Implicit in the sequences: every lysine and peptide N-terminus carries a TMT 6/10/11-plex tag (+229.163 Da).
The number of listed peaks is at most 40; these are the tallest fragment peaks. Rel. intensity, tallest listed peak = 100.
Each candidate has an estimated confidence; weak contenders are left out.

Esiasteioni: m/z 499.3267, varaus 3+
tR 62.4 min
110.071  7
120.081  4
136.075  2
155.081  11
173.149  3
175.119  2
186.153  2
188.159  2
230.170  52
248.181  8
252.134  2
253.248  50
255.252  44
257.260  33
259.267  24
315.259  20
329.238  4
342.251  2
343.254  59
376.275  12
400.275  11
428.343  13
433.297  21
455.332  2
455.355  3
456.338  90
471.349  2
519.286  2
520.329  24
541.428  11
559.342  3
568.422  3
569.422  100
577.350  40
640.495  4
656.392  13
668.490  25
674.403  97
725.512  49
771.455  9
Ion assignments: 376.275 y1 +K, 433.297 y2 +G, 520.329 y3 +S, 577.350 y4 +G, 674.403 y5 +P, 771.455 y6 +P, 343.254 b1 +L, 456.338 b2 +I, 569.422 b3 +L, 668.490 b4 +V, 725.512 b5 +G, 559.342 y4-H2O, 656.392 y5-H2O, 315.259 a1, 428.343 a2, 541.428 a3, 640.495 a4, 155.081 int(GP), 252.134 int(GPP), 230.170 intact tag
Best match: LILVGPPGSGK - 0.99
Mods: only the fixed ones | Calculated monoisotopic mass: 1494.9539 Da | Species: Pisum sativum | Precursor neutral mass: 1494.958 Da | Residues the ladder does not order: none

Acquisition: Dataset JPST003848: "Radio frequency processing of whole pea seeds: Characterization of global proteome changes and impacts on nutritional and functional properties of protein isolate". Sample: Lathyrus oleraceus subsp. oleraceus. Conditions of this sample: material: seed protein isolate. The proteins underwent trypsin digestion. The peptides were measured on Q Exactive.